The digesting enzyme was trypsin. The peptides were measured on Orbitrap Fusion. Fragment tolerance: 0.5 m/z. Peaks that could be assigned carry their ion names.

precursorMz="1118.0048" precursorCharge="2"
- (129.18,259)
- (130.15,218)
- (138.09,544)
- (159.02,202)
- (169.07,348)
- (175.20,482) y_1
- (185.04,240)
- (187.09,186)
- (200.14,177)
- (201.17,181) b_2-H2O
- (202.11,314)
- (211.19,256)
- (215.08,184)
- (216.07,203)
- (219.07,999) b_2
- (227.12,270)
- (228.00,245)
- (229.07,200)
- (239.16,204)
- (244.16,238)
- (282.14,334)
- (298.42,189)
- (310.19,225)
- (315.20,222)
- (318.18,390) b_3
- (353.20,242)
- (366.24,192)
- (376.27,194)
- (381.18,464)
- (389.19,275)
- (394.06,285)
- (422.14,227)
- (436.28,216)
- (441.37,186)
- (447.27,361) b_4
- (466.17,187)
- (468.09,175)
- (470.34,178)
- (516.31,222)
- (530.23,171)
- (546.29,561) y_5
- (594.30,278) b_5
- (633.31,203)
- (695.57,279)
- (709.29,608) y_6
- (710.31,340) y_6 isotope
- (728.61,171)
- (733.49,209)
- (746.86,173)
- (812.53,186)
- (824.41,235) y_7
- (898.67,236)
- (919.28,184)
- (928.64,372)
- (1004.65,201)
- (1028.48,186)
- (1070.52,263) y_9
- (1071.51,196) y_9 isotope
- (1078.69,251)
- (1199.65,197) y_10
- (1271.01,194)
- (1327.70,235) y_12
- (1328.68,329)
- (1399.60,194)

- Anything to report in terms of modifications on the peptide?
  Yes, the peptide carries oxidation on M2.

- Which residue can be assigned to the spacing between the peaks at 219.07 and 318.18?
  gap=99.11; residue=valine (V); residue mass=99.07

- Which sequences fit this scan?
  AM(+15.99)VEFQDAGAEVFDYGNSIR
Certainty: 0.99

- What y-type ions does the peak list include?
  y1, y5, y6, y7, y9, y10 and y12.

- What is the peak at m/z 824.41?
  The annotation at m/z 824.41 is y_7, which stands for the last 7 residues (DYGNSIR), charge 1+.

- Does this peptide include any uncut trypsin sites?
  No site was missed.

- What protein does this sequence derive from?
  Urocanate hydratase (hutU, A0QRN3), residues 303 to 322.